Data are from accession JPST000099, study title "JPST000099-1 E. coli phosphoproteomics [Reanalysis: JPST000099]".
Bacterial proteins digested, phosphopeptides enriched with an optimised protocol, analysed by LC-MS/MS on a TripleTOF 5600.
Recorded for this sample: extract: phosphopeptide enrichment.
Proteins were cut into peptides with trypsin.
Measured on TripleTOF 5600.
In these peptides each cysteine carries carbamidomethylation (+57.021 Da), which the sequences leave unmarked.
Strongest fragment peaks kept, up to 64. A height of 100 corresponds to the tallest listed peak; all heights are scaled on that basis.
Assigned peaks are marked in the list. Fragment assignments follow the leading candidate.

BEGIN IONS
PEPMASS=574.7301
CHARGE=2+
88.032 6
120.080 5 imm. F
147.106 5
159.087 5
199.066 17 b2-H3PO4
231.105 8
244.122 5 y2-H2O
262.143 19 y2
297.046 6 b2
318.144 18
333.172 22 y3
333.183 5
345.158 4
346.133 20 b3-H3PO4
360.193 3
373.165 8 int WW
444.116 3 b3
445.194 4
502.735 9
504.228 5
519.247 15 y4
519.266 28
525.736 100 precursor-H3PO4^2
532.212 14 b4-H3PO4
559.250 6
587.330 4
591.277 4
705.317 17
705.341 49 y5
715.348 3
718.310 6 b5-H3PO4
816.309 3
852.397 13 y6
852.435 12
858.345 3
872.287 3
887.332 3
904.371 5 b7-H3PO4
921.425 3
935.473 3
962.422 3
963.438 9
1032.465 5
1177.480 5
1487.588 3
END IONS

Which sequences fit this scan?
DT(+79.97)FWWADK - very strong, 99%